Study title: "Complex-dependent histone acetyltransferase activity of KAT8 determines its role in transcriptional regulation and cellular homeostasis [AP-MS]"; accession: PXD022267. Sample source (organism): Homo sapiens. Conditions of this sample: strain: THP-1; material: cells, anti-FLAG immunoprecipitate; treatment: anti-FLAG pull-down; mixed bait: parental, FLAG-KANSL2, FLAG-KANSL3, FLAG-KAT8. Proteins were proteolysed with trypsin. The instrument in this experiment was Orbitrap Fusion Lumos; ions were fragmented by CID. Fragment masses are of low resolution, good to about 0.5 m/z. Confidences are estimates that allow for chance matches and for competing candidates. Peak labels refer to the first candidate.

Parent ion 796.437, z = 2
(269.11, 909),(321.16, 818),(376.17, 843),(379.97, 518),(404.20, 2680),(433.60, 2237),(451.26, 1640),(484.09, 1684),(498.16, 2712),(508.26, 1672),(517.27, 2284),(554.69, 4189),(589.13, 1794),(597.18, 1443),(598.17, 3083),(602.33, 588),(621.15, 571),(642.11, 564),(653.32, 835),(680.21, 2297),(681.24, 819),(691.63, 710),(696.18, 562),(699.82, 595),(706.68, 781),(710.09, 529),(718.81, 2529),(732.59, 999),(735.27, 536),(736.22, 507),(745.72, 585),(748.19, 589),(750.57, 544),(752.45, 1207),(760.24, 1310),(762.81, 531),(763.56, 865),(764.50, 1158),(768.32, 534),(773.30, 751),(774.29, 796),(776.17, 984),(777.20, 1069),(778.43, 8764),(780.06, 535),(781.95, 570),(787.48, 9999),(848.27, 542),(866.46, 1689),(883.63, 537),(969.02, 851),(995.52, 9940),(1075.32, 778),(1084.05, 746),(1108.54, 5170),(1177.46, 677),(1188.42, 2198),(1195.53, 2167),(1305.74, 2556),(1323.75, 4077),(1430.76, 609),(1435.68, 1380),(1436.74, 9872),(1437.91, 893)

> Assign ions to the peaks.
y2 (269.11) | y4 (484.09) | y5 (597.18) | y9 (1075.32) | y10 (1188.42) | b1 (404.20) | b2 (517.27) | b3 (680.21) | b5 (866.46) | b6 (995.52) | b7 (1108.54) | b8 (1195.53) | b9 (1323.75) | b10 (1436.74) | y3-NH3 (379.97) | b4-H2O (777.20) | b5-H2O (848.27) | b8-H2O (1177.46) | b9-H2O (1305.74) | a1 (376.17) | prec-H2O^2+ (787.48) | b3 isotope (681.24) | b10 isotope (1437.91)

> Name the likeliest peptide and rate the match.
[TMTpro]-VLYDAEISQIH
Conf.: 99%

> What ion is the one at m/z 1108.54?
The identity of the m/z 1108.54 peak is b7: the first 7 residues (VLYDAEI), charge 1+.

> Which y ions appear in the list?
y2, y4, y5, y9 and y10.

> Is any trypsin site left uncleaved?
None present.